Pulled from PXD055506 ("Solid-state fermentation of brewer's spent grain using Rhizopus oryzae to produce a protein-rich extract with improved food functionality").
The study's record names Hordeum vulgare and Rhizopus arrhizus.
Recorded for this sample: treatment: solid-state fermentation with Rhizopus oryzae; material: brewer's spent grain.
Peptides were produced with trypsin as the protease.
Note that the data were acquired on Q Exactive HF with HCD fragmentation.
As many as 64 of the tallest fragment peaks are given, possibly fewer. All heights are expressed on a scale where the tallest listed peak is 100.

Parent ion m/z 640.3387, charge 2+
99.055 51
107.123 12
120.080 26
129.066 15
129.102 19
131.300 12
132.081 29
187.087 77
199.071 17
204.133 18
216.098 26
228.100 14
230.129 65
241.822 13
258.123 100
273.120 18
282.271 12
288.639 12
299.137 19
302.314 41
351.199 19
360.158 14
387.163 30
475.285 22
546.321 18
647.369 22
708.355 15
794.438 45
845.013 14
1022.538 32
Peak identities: y5 (475.29) | y6 +A (546.32) | y7 +T (647.37) | y8 +F (794.44) | y10 +EV (1022.54) | b2 +AW (258.12) | b3 +E (387.16) | y1-H2O (129.10) | a2 (230.13) | int AG (129.07) | int GTG (216.10) | imm F (120.08)
Best hit: AWEVFTAGTGLK, confident
PTMs: none | Formula: C60H90N14O17 | Calculated mass: 1278.6608 Da | Mass error: +1.6 ppm | Intensity explained: 51% | Bond coverage: 6 of 11 | Neutral mass: 1278.663 Da